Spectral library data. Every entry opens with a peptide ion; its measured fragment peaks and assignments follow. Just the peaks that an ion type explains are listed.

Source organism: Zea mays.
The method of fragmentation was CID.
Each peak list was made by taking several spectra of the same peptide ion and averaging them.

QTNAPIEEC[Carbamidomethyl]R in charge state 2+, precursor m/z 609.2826
326.139 ; intensité 5 b3-H2O,
327.123 ; intensité 16 b3-NH3,
335.143 ; intensité 6 y2,
344.150 ; intensité 4 b3,
397.175 ; intensité 7 b4-H2O,
398.160 ; intensité 12 b4-NH3,
402.182 ; intensité 12 y6(2+),
415.186 ; intensité 7 b4,
437.700 ; intensité 3 y7(2+),
464.184 ; intensité 8 y3,
469.221 ; intensité 1 int(PIEE),
495.214 ; intensité 3 b5-NH3,
575.215 ; intensité 3 y4-H2O,
593.225 ; intensité 23 y4,
600.269 ; intensité 50 parent-H2O(2+),
706.308 ; intensité 14 y5,
785.349 ; intensité 3 y6-H2O,
786.337 ; intensité 4 y6-NH3,
803.360 ; intensité 100 y6,
874.396 ; intensité 16 y7,
988.438 ; intensité 22 y8,
1089.484 ; intensité 6 y9
Confidence in the match: 99%

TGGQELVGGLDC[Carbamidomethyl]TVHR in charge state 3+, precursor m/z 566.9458
312.172 ; intensité 19 y2,
344.149 ; intensité 14 b4,
394.171 ; intensité 6 y6(2+),
411.239 ; intensité 8 y3,
428.209 ; intensité 7 int(GQEL),
450.711 ; intensité 8 y7(2+),
456.172 ; intensité 11 b5-NH3,
473.194 ; intensité 12 b5,
479.221 ; intensité 10 y8(2+),
507.734 ; intensité 41 y9(2+),
512.285 ; intensité 13 y4,
548.266 ; intensité 8 y10-H2O(2+),
557.267 ; intensité 33 y10(2+),
586.269 ; intensité 100 b6,
613.807 ; intensité 19 y11(2+),
669.323 ; intensité 10 y12-H2O(2+),
672.314 ; intensité 32 y5,
678.324 ; intensité 40 y12(2+),
685.339 ; intensité 6 b7,
781.371 ; intensité 9 b9-H2O,
787.341 ; intensité 60 y6,
799.382 ; intensité 10 b9,
957.447 ; intensité 26 y8,
1014.462 ; intensité 67 y9,
1113.536 ; intensité 19 y10,
1114.521 ; intensité 10 y10 iso1
Confidence in the match: 99%

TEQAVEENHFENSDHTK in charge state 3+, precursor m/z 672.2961
203.098 ; intensité 14 a2,
231.092 ; intensité 13 b2,
299.166 ; intensité 8 int(QAV),
359.148 ; intensité 20 b3,
385.213 ; intensité 12 y3,
430.185 ; intensité 20 b4,
587.266 ; intensité 8 y5,
595.590 ; intensité 18 y15(3+),
614.758 ; intensité 13 y10(2+),
666.284 ; intensité 20 parent-H2O(3+),
670.276 ; intensité 6 y11-H2O(2+),
679.284 ; intensité 16 y11(2+),
701.312 ; intensité 13 y6,
734.795 ; intensité 12 y12-H2O(2+),
735.298 ; intensité 13 y12-NH3(2+),
743.803 ; intensité 56 y12(2+),
784.333 ; intensité 9 y13-H2O(2+),
784.830 ; intensité 10 y13-NH3(2+),
793.337 ; intensité 68 y13(2+),
819.843 ; intensité 13 y14-H2O(2+),
828.854 ; intensité 100 y14(2+),
883.877 ; intensité 21 y15-H2O(2+),
892.883 ; intensité 77 y15(2+),
957.400 ; intensité 12 y16(2+),
977.421 ; intensité 15 y8,
1114.481 ; intensité 6 y9
Confidence in the match: 99%

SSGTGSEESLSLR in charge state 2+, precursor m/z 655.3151
375.226 ; intensité 20 y3,
488.310 ; intensité 25 y4,
489.246 ; intensité 7 y9(2+),
539.763 ; intensité 17 y10(2+),
559.268 ; intensité 29 y11-H2O(2+),
568.276 ; intensité 24 y11(2+),
575.341 ; intensité 44 y5,
606.231 ; intensité 8 b7,
611.794 ; intensité 15 y12(2+),
646.302 ; intensité 70 parent-H2O(2+),
704.381 ; intensité 53 y6,
735.276 ; intensité 11 b8,
833.423 ; intensité 60 y7,
920.459 ; intensité 53 y8,
959.467 ; intensité 9 y9-H2O,
977.475 ; intensité 100 y9,
1078.520 ; intensité 15 y10,
1079.526 ; intensité 15 y10 iso1,
1135.542 ; intensité 23 y11
Confidence in the match: 99%